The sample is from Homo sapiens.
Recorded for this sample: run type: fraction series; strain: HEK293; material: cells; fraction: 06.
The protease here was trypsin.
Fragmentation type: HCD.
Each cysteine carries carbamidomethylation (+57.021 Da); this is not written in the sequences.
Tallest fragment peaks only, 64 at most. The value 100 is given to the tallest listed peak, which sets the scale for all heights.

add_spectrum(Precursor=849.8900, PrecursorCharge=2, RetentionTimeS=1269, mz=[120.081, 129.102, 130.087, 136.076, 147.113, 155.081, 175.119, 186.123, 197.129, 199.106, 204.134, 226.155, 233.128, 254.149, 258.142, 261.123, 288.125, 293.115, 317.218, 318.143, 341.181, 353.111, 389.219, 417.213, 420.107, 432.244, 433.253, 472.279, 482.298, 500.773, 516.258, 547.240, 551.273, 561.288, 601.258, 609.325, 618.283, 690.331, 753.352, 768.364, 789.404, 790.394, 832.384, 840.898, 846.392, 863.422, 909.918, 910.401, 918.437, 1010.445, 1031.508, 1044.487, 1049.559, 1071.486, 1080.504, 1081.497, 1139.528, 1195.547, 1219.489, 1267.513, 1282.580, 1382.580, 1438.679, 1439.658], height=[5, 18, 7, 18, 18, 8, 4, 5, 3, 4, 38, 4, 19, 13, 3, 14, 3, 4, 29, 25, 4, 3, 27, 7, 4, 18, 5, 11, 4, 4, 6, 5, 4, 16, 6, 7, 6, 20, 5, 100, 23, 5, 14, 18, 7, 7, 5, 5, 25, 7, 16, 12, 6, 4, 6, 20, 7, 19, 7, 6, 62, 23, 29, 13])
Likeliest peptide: YPGVSNYQ[+0.9840]VEEDIGK
Probability correct: 0.90
Also possible: none
Modified residues: deamidation on Q8; Molecular formula: C75H111N17O28; Calculated monoisotopic mass: 1697.7784 Da; Share of listed intensity explained: 76%; Bonds covered: 14 of 14; Protein's organism: Homo sapiens; Measured neutral mass: 1697.765 Da; Residues the ladder does not order: none
Annotation:
129.102,y1-H2O
130.087,y1-NH3
136.076,imm Y
147.113,y1
155.081,int PG
186.123,y2-H2O
204.134,y2
233.128,a2
254.149,int PGV
261.123,b2
293.115,int YQ[+0.9840]
317.218,y3
318.143,b3
341.181,int PGVS
389.219,a4
417.213,b4
432.244,y4
561.288,y5
601.258,b6-NH3
618.283,b6
690.331,y6
768.364,y14^2
789.404,y7
840.898,p-H2O^2
910.401,b8
918.437,y8
1081.497,y9
1195.547,y10
1282.580,y11
1382.580,b12
1438.679,y13